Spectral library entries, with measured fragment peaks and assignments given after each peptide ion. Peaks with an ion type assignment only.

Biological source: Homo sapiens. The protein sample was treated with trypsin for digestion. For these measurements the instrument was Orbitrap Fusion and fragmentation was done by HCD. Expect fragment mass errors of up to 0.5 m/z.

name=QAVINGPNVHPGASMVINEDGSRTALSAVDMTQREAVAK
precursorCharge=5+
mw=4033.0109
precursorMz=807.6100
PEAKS
129.14 = 8 (y1-H2O)
147.12 = 8 (y1)
172.09 = 9 (a2)
182.15 = 6 (b2-H2O)
200.11 = 14 (b2)
218.22 = 10 (y2)
281.20 = 6 (b3-H2O)
282.17 = 6 (b3-NH3)
299.23 = 16 (b3)
395.25 = 4 (b4-NH3)
517.47 = 13 (y5 or y9++)
664.82 = 32 (y19+++)
703.39 = 5 (y13++)
784.49 = 6 (y7-NH3)
902.62 = 33 (y8)
996.30 = 18 (y19++)
1002.61 = 100 (y29+++ or a10)
1048.27 = 24 (y30+++)
1175.34 = 12 (y22++)
1208.50 = 4 (y35+++)
1231.56 = 5 (y23++)
1281.43 = 6 (y24++)
1346.79 = 4 (y25++)
1394.57 = 6 (b28++)
1454.57 = 3 (y28++)
Conf.: almost certain, 99%